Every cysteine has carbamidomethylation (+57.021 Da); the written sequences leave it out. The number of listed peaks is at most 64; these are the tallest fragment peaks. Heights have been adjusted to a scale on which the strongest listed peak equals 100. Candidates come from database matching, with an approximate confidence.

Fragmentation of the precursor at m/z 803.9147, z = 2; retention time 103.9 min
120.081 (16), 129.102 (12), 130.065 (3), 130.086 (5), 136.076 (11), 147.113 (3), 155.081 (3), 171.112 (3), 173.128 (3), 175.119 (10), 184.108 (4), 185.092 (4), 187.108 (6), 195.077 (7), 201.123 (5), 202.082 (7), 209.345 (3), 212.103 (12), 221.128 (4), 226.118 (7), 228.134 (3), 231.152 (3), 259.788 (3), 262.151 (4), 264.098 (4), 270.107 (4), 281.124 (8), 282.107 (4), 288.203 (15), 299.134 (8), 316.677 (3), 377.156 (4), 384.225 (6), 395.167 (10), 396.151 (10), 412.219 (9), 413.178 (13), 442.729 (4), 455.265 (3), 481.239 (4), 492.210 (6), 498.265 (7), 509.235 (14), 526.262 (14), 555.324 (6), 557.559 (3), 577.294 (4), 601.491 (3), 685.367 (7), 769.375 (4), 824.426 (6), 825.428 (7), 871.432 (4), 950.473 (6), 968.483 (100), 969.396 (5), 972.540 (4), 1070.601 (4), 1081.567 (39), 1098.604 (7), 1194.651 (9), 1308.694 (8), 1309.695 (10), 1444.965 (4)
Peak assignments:
  120.081 F immonium
  136.076 Y immonium
  155.081 int(PG)
  173.128 int(IS-CO)
  175.119 y1
  184.108 a2
  185.092 int(PS)
  195.077 b2-NH3
  201.123 int(IS)
  202.082 int(SN)
  212.103 b2
  228.134 int(NI)
  262.151 y2
  281.124 b3-H2O
  282.107 b3-NH3
  299.134 b3
  395.167 b4-H2O
  396.151 b4-NH3
  412.219 int(PSNI)
  413.178 b4
  498.265 a5
  509.235 b5-NH3
  526.262 b5
  685.367 y5
  871.432 y7
  950.473 y8-H2O
  968.483 y8
  1081.567 y9
  1194.651 y10
  1308.694 y11
  1309.695 y11 iso1
Candidate: NPSNILPGEFYISR
Confidence: secure, 99%
Modifications: none
Elemental formula: C73H111N19O22
Monoisotopic mass: 1605.8151 Da
Matched intensity: 70%
Bonds covered: 9 of 13
Species: Dicentrarchus labrax
Neutral mass: 1605.815 Da
Order taken from the database: N1-P2, G8-E9, F10-I12

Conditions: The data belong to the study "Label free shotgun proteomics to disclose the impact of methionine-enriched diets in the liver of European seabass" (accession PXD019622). Organism of origin: Dicentrarchus labrax. Conditions of this sample: material: liver; time: 85 days of feeding. Proteins were proteolysed with trypsin. What were the spectra measured on? Q Exactive.